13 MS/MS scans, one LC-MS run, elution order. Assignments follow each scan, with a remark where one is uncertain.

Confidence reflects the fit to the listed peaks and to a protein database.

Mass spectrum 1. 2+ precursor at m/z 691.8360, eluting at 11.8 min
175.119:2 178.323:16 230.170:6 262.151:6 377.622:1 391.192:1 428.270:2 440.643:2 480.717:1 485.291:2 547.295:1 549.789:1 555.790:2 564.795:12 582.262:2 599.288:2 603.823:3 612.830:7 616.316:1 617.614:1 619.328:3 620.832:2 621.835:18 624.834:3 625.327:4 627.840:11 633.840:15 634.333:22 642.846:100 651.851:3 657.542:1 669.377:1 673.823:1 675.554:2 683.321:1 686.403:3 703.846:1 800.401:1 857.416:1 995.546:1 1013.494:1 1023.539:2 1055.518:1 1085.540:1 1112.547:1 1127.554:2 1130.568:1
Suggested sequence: (tmt)-PTGPSS(ph)RESR
Confidence in the match: 90%
PTMs: a TMT 6/10/11-plex tag on the N-terminus and phosphorylation on S6; Backbone bonds with an ion: 7 of 9; Species: Mus musculus; Precursor neutral mass: 1381.657 Da; Cleavage: one end was not made by the enzyme
Annotation: parent-H3PO4++ at 642.846 | y2 at 262.151 | intact tag at 230.170 | b8-H3PO4 at 1023.539 | b9-H3PO4++ at 555.790 | b2 at 428.270 | b3 at 485.291 | y1 at 175.119 | y7-H3PO4 at 800.401 | parent-NH3++ at 683.321 | y4 at 547.295 | b5 at 669.377 | y3 at 391.192 | y5-H3PO4 at 616.316 | y8-H3PO4 at 857.416

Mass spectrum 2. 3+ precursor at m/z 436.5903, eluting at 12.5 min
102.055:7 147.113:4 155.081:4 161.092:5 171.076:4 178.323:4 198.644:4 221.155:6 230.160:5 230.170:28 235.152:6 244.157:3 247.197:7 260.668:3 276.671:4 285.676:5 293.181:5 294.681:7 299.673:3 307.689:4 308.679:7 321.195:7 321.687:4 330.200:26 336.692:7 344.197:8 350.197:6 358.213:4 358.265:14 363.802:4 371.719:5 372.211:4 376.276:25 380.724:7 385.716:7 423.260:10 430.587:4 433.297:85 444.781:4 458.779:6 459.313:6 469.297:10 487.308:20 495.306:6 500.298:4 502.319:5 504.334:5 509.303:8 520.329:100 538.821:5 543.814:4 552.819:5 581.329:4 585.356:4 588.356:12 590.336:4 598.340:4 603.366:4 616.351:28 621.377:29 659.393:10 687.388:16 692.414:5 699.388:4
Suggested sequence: K(tmt)EEATSGK(tmt)
Confidence in the match: 55%
Alternatives: (tmt)-KEEATSGK(tmt) (confidence 35%)
Localization is not certain.
Precursor neutral mass: 1306.749 Da
Annotation, assuming the first: y3 at 520.329 | y2 at 433.297 | y4 at 621.377 | b3 at 616.351 | intact tag at 230.170 | y1 at 376.276 | b2 at 487.308 | b4 at 687.388 | y1-H2O at 358.265 | a3 at 588.356 | b2-H2O at 469.297 | a4 at 659.393 | b4++ at 344.197 | b3++ at 308.679 | b5-H2O++ at 385.716 | imm E at 102.055 | b2-H2O++ at 235.152 | a2 at 459.313 | y3-H2O at 502.319 | y5 at 692.414 | parent-H2O+++ at 430.587 | b3-H2O at 598.340 | y4-H2O at 603.366 | b2++ at 244.157 | y3++ at 260.668 | b3-H2O++ at 299.673

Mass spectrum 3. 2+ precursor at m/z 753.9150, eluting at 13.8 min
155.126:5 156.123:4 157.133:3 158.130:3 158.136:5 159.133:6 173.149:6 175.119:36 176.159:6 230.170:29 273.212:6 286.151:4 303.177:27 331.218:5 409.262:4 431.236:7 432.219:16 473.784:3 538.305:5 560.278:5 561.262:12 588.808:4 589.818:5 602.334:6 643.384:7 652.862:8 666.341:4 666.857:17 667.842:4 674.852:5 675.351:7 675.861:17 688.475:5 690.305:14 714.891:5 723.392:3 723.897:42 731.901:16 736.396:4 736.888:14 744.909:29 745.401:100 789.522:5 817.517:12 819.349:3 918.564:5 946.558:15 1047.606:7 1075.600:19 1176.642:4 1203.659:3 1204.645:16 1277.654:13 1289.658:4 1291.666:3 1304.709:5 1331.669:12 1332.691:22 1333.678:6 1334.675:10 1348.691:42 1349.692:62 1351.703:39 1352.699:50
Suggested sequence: (tmt)-TK(tmt)EEEQ(deam)QR
Confidence in the match: 90%
Alternatives: (tmt)-TK(tmt)EEEQQ(deam)R (confidence 10%)
Localization is not certain.
PTMs: a TMT 6/10/11-plex tag on the N-terminus, a TMT 6/10/11-plex tag on K2 and deamidation on Q6; Backbone bonds with an ion: 7 of 7; Precursor neutral mass: 1505.815 Da
Annotation, assuming the first: parent-NH3++ at 745.401 | y1 at 175.119 | parent-H2O++ at 744.909 | intact tag at 230.170 | y2 at 303.177 | b5 at 1075.600 | b7++ at 666.857 | b6 at 1204.645 | y3 at 432.219 | b4 at 946.558 | y5 at 690.305 | b3 at 817.517 | y4 at 561.262 | a5 at 1047.606 | b5++ at 538.305 | b2 at 688.475 | a3 at 789.522 | b1 at 331.218 | a4 at 918.564 | a6 at 1176.642 | y2-NH3 at 286.151 | y7++ at 588.808 | b4++ at 473.784 | y6 at 819.349

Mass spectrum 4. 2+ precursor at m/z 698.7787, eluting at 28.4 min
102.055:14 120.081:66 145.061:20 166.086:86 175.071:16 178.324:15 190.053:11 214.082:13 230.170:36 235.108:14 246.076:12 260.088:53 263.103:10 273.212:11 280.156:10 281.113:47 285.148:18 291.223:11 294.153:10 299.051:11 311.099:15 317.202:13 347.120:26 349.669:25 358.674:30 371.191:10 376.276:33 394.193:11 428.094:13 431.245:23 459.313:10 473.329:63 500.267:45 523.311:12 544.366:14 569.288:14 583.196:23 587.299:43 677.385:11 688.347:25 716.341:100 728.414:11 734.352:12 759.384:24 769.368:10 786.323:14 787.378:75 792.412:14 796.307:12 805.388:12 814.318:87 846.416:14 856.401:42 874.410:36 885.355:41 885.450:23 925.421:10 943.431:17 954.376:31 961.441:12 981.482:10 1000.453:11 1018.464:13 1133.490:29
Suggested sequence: (tmt)-SNS(ph)SEASSGDF
Confidence in the match: 98%
PTMs: a TMT 6/10/11-plex tag on the N-terminus and phosphorylation on S3; Backbone bonds with an ion: 6 of 10; Species: Mus musculus; Precursor neutral mass: 1395.543 Da; Cleavage: one end was not made by the enzyme
Annotation: b5-H3PO4 at 716.341 | b5 at 814.318 | y1 at 166.086 | b6-H3PO4 at 787.378 | imm F at 120.081 | internal SGD at 260.088 | y2 at 281.113 | b3-H3PO4 at 500.267 | b4-H3PO4 at 587.299 | b6 at 885.355 | intact tag at 230.170 | b7-H3PO4 at 874.410 | b7-H2O at 954.376 | b10-H3PO4 at 1133.490 | internal SSGD at 347.120 | b2 at 431.245 | internal SG at 145.061 | internal SS at 175.071 | imm E at 102.055 | a5 at 786.323 | b1 at 317.202 | b9-H3PO4 at 1018.464 | b8-H3PO4 at 961.441 | b5-H2O at 796.307 | y2-H2O at 263.103

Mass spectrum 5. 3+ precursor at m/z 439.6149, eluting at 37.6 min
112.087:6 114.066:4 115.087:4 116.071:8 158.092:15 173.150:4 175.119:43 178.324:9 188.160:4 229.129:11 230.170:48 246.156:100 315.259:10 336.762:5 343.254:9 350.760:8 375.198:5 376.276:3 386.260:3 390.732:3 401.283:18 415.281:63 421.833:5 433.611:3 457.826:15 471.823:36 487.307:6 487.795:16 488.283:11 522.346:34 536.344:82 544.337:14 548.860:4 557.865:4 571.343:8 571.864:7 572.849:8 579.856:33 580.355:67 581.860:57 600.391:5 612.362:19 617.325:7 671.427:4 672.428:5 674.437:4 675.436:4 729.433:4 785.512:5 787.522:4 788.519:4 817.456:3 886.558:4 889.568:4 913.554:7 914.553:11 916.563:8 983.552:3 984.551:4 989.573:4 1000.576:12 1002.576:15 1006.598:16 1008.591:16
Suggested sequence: (tmt)-IK(tmt)ELQ(deam)AR
Confidence in the match: 50%
Alternatives: (tmt)-LK(tmt)ELQ(deam)AR (confidence 50%)
I/L variants: identical fragment masses.
Precursor neutral mass: 1315.823 Da
Annotation, assuming the first: y2 at 246.156 | b5++ at 536.344 | b3++ at 415.281 | intact tag at 230.170 | y1 at 175.119 | b4++ at 471.823 | y6++ at 487.795 | y1-NH3 at 158.092 | y4 at 488.283 | y2-NH3 at 229.129 | a1 at 315.259 | b1 at 343.254 | b2++ at 350.760 | b6++ at 571.864 | y5 at 617.325 | internal K(tmt)E at 487.307 | imm R-NH3 at 112.087 | internal K(tmt)EL at 600.391 | y3 at 375.198 | internal K(tmt)ELQ(deam) at 729.433 | parent-H2O+++ at 433.611

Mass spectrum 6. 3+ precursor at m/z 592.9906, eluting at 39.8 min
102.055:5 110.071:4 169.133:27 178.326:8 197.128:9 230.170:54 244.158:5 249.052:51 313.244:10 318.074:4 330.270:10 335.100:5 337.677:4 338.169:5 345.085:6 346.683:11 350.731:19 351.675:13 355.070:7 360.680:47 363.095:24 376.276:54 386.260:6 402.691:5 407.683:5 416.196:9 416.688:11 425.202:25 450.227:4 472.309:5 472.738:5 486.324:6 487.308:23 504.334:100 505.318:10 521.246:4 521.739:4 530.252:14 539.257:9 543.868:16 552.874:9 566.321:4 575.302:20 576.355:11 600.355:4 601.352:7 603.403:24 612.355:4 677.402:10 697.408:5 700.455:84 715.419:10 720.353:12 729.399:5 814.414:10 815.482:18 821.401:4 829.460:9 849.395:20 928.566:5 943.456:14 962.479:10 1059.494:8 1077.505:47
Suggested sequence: no reliable match
Precursor neutral mass: 1775.950 Da

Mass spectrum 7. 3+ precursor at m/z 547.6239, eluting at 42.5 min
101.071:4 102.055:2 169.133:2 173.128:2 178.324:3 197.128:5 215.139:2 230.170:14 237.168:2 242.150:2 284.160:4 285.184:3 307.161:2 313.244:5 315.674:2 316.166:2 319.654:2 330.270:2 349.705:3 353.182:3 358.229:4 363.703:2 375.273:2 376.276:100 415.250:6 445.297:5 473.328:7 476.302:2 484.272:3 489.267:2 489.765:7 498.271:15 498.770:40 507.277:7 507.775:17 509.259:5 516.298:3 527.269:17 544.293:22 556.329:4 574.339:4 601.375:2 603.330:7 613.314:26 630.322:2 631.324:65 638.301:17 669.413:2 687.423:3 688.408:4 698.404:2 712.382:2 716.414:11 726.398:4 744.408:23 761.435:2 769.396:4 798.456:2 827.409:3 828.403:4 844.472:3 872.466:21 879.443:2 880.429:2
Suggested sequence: (tmt)-QGESIQLEC(triox)K(tmt)
Confidence in the match: 90%
PTMs: a TMT 6/10/11-plex tag on the N-terminus, trioxidation on C9 and a TMT 6/10/11-plex tag on K10; Backbone bonds with an ion: 8 of 9; Species: Mus musculus; Precursor neutral mass: 1639.850 Da
Annotation: y1 at 376.276 | b4 at 631.324 | b4-H2O at 613.314 | b5 at 744.408 | b3 at 544.293 | b6 at 872.466 | y2 at 527.269 | y3-H2O at 638.301 | intact tag at 230.170 | a5 at 716.414 | a4 at 603.330 | b2 at 415.250 | y2-H2O at 509.259 | b5-H2O at 726.398 | imm Q at 101.071 | y4 at 769.396 | b1 at 358.229 | a6 at 844.472 | a3 at 516.298 | internal IQ at 242.150 | y5-NH3 at 880.429 | y3-H2O++ at 319.654 | y5-H2O at 879.443 | imm E at 102.055

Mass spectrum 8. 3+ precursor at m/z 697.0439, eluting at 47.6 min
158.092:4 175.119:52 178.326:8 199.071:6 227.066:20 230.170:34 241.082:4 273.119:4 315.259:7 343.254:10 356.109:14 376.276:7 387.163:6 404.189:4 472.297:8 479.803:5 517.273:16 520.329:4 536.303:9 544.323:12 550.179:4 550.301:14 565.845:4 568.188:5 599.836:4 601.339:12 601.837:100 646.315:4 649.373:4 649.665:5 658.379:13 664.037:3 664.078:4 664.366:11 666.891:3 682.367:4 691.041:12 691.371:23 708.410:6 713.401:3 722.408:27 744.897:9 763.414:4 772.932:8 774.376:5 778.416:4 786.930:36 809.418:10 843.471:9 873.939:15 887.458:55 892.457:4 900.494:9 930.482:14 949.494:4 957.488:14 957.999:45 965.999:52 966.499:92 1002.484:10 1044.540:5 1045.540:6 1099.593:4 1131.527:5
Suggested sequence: (tmt)-LQ(deam)EK(tmt)EDLQELNDR
Confidence in the match: 99%
PTMs: a TMT 6/10/11-plex tag on the N-terminus, deamidation on Q2 and a TMT 6/10/11-plex tag on K4; Backbone bonds with an ion: 12 of 12; Species: Mus musculus; Precursor neutral mass: 2088.110 Da
Annotation: b6++ at 601.837 | y7 at 887.458 | y1 at 175.119 | b12++ at 957.999 | b9++ at 786.930 | intact tag at 230.170 | b8++ at 722.408 | parent-NH3+++ at 691.371 | y4 at 517.273 | y12++ at 873.939 | b7++ at 658.379 | b3 at 601.339 | parent-H2O+++ at 691.041 | b5++ at 544.323 | b1 at 343.254 | y8 at 1002.484 | y11++ at 809.418 | y10++ at 744.897 | b10++ at 843.471 | b11++ at 900.494 | b2 at 472.297 | a1 at 315.259 | y3-NH3 at 387.163 | y6 at 774.376 | y9 at 1131.527 | b4++ at 479.803 | y2-NH3 at 273.119 | y5 at 646.315 | y1-NH3 at 158.092 | b7-H2O++ at 649.373 | b9-NH3++ at 778.416 | b12-NH3++ at 949.494 | y3 at 404.189 | b8-H2O++ at 713.401

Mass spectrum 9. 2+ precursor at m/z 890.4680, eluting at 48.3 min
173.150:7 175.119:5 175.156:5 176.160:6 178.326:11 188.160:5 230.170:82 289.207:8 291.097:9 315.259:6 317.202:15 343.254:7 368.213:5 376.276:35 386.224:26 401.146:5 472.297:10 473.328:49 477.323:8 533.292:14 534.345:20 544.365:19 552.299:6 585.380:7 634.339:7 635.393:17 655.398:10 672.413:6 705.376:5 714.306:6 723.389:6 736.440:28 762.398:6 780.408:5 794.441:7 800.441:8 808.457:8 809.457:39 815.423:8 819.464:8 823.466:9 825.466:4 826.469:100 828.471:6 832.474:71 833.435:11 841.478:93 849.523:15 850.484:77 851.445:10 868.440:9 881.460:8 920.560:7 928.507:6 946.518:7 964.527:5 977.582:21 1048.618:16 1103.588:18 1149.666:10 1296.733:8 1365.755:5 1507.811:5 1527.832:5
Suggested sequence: (tmt)-SS(ph)FTAGAITTGTK(tmt)
Confidence in the match: 99%
PTMs: a TMT 6/10/11-plex tag on the N-terminus, phosphorylation on S2 and a TMT 6/10/11-plex tag on K13; Backbone bonds with an ion: 12 of 12; Species: Mus musculus; Precursor neutral mass: 1778.921 Da; Cleavage: one end was not made by the enzyme
Annotation: parent-H3PO4++ at 841.478 | intact tag at 230.170 | y1 at 376.276 | y5 at 736.440 | b2-H3PO4 at 386.224 | y8 at 977.582 | y3 at 534.345 | y4 at 635.393 | y9 at 1048.618 | y6 at 849.523 | b1 at 317.202 | b3-H3PO4 at 533.292 | b7-H3PO4 at 833.435 | y10 at 1149.666 | a1 at 289.207 | parent-H2O++ at 881.460 | y11 at 1296.733 | y2 at 477.323 | b8-H3PO4 at 946.518 | y7 at 920.560 | b4-H3PO4 at 634.339 | b4-H2O at 714.306 | b6-H3PO4 at 762.398 | y12-H3PO4 at 1365.755 | b5-H3PO4 at 705.376

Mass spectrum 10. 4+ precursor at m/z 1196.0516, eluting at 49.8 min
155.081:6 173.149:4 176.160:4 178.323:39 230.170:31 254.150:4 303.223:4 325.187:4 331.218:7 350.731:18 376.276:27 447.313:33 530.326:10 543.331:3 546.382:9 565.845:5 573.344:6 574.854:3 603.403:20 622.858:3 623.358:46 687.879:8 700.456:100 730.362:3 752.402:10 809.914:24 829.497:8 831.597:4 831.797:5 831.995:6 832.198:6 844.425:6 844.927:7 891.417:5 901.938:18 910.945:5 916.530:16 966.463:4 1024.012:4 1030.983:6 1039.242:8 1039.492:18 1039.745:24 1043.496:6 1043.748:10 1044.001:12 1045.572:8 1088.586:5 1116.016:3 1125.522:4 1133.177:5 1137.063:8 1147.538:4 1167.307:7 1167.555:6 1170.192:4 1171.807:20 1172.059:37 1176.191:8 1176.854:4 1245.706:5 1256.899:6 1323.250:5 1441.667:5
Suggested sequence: (tmt)-TLQ(deam)K(tmt)EADEEDSDEET(ph)SYPERSEQEEELESEPGVAK(tmt)
Confidence in the match: 90%
PTMs: a TMT 6/10/11-plex tag on the N-terminus, deamidation on Q3, a TMT 6/10/11-plex tag on K4, phosphorylation on T15 and a TMT 6/10/11-plex tag on K35; Backbone bonds with an ion: 18 of 34; Species: Mus musculus; Precursor neutral mass: 4780.177 Da
Annotation: y5 at 700.456 | b7++ at 623.358 | y2 at 447.313 | intact tag at 230.170 | y1 at 376.276 | b10++ at 809.914 | y4 at 603.403 | y5++ at 350.731 | y14++ at 901.938 | y7 at 916.530 | b9++ at 752.402 | b5++ at 530.326 | y3 at 546.382 | y8 at 1045.572 | b8++ at 687.879 | y6 at 829.497 | b11-H2O++ 13C at 844.927 | b1 at 331.218 | b11-H2O++ at 844.425 | internal PG at 155.081 | b14-H2O++ at 1030.983 | b3 at 573.344 | b6++ at 565.845 | b7 at 1245.706 | b12++ at 910.945 | internal PGVA at 325.187 | internal PGV at 254.150 | a1 at 303.223 | b13-H2O++ at 966.463

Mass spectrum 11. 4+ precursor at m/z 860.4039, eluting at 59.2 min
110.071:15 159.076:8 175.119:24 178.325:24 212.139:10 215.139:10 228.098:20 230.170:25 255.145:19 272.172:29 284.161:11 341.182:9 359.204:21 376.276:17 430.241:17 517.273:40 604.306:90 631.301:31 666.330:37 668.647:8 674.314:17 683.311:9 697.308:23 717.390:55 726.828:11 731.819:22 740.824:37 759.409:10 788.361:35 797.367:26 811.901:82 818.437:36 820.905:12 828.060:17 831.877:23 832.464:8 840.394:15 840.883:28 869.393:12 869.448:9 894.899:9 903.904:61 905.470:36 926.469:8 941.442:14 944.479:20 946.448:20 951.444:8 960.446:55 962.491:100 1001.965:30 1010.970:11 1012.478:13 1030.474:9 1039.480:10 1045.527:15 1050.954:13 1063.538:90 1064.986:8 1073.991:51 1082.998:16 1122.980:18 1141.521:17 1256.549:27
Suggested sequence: (tmt)-SSFDSSTAEN(deam)HSLSGSLT(ph)GSLTGSTLSSASPR
Confidence in the match: 90%
PTMs: a TMT 6/10/11-plex tag on the N-terminus, deamidation on N10 and phosphorylation on T18; Backbone bonds with an ion: 22 of 31; Species: Mus musculus; Precursor neutral mass: 3437.586 Da
Annotation: y10 at 962.491 | y6 at 604.306 | y11 at 1063.538 | b16-H2O++ at 903.904 | b17-H2O++ at 960.446 | y7 at 717.390 | y5 at 517.273 | b4 at 666.330 | b12++ at 740.824 | y9 at 905.470 | y8 at 818.437 | b13-H2O++ at 788.361 | y2 at 272.172 | b14++ at 840.883 | b10 at 1256.549 | b13++ at 797.367 | intact tag at 230.170 | y1 at 175.119 | b14-H2O++ at 831.877 | b11++ at 697.308 | b12-H2O++ at 731.819 | y3 at 359.204 | y10-H2O at 944.479 | y2-NH3 at 255.145 | b20-H2O++ at 1122.980 | y4 at 430.241 | b9 at 1141.521 | b20-H3PO4++ at 1082.998 | b6 at 840.394 | y11-H2O at 1045.527 | imm H at 110.071 | b7 at 941.442 | b8 at 1012.478 | b18-H2O++ at 1050.954 | b15++ at 869.393 | b18-H3PO4++ at 1010.970 | internal LT at 215.139 | b19-H3PO4++ at 1039.480 | internal TG at 159.076

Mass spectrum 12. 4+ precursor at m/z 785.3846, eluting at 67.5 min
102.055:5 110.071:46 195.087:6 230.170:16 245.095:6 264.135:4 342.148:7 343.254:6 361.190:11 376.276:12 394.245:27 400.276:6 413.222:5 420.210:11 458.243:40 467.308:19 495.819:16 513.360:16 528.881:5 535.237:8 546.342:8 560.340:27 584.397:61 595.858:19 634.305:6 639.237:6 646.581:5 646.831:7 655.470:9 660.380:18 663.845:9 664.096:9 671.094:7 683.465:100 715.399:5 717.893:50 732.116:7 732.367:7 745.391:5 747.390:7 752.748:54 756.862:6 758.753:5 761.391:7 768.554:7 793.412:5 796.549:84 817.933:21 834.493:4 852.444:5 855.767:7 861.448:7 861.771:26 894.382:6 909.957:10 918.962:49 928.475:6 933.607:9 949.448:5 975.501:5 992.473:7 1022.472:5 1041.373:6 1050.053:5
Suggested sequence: (tmt)-LGIAVIHGEAQDAESDLVDGRHS(ph)PPM(ox)V
Confidence in the match: 65%
Alternatives: (tmt)-LGIAVIHGEAQDAES(ph)DLVDGRHSPPM(ox)V (confidence 20%)
Localization is not certain.
Species: Mus musculus; Precursor neutral mass: 3137.509 Da
Annotation, assuming the first: b5 at 683.465 | b6 at 796.549 | b4 at 584.397 | imm H at 110.071 | b9++ at 560.340 | b7++ at 467.308 | b10++ at 595.858 | intact tag at 230.170 | b8++ at 495.819 | b3 at 513.360 | b16-NH3++ at 909.957 | a5 at 655.470 | b7 at 933.607 | internal PPM(ox) at 342.148 | a6 at 768.554 | internal PM(ox) at 245.095 | b2 at 400.276 | internal HG at 195.087 | b1 at 343.254 | b15-NH3++ at 852.444 | imm E at 102.055

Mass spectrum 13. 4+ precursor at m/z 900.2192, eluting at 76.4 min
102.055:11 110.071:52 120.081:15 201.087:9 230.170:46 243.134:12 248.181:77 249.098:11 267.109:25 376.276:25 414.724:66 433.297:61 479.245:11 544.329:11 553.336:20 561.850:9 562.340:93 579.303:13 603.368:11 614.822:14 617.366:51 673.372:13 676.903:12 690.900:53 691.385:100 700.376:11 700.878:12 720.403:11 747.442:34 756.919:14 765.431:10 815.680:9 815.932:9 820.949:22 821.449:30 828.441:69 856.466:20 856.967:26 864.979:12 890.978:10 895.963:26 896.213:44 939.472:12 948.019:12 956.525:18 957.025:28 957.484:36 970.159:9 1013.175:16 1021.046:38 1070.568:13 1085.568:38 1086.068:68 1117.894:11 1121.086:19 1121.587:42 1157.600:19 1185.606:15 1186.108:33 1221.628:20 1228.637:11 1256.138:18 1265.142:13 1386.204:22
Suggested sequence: none found
Precursor neutral mass: 3596.848 Da

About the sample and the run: This one is from Mus musculus. Experimental condition: strain: C57BL/6J; material: quadriceps muscle; extract: TiO2 phosphopeptide enrichment (acetyl-lysine flow-through); sex: male; mixed groups: young, aged, aged + Corylin, pooled reference. Digested with trypsin. Measured on Orbitrap Fusion Lumos.